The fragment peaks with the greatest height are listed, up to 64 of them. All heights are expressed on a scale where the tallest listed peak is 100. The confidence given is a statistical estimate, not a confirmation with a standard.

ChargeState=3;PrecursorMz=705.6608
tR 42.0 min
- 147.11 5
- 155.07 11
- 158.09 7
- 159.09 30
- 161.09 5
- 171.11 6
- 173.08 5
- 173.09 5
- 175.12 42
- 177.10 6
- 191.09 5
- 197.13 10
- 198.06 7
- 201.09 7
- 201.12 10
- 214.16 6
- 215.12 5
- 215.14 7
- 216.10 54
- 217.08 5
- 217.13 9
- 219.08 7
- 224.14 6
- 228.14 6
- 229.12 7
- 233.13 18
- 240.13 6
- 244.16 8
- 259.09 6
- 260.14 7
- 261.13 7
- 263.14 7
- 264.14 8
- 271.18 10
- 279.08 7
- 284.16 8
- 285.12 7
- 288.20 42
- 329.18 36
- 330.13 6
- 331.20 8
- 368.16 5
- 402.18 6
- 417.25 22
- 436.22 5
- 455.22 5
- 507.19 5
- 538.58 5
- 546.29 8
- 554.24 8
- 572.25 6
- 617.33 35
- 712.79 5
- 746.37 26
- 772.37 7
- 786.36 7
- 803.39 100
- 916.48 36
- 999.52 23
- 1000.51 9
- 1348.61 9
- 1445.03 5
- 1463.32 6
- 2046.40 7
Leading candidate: WTNSTISMMM(+15.99)LGEAEEIR
Posterior probability: 0.35
Alternative assignments: WTNSTISMM(+15.99)MLGEAEEIR - 0.35; WTNSTISM(+15.99)MMLGEAEEIR - 0.30
The fragments leave the site open.
Peaks accounted for (best match): 158.09 (y1-NH3+), 159.09 (Imm-W), 171.11 (int LG), 173.09 (int EA-CO), 175.12 (y1+), 191.09 (int SM-CO), 197.13 (int TI-H2O), 201.09 (int EA), 201.12 (int IS), 215.14 (int TI), 216.10 (int TN), 219.08 (int SM), 233.13 (int M(+15.99)L-CO), 259.09 (int EE), 260.14 (a2+), 261.13 (int M(+15.99)L), 271.18 (y2-NH3+), 279.08 (int MM(+15.99)), 288.20 (y2+), 330.13 (int EAE), 402.18 (b3+), 417.25 (y3+), 546.29 (y4+), 572.25 (b5-H2O+), 617.33 (y5+), 746.37 (y6+), 772.37 (b7-H2O+), 786.36 (y7-NH3+), 803.39 (y7+), 916.48 (y8+)

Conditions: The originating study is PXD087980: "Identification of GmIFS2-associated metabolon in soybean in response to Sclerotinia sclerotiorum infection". Species of origin: Glycine max. Digestion enzyme: trypsin. Instrument: Q Exactive.